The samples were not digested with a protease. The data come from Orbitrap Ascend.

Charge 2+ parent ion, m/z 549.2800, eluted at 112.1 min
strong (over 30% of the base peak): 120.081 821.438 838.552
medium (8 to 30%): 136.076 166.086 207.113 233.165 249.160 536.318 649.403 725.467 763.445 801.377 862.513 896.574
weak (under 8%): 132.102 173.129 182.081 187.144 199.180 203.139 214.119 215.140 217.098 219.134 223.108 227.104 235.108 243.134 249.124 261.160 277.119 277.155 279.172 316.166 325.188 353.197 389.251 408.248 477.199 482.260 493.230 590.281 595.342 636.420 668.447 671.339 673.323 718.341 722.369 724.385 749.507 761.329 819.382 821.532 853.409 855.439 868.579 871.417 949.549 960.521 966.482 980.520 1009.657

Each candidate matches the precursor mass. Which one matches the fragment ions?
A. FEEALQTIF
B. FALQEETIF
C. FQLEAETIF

Final answer: A, FEEALQTIF. Matched fragment ions of the b and y series: 8 for A, 4 for B and 4 for C.

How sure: 0.99
Peak annotations:
- 120.081: immonium F
- 166.086: y1
- 249.124: a2
- 261.160: y2-H2O
- 277.119: b2
- 279.172: y2
- 477.199: b4
- 590.281: b5
- 718.341: b6
- 801.377: b7-H2O
- 819.382: b7
- 821.438: y7
Looks chimeric with: FSVNLFRTL [z=2] - y1 132.102, b2 235.108, y3 389.251, y4 536.318, y5 649.403, y6 763.445, y7 862.513, y8 949.549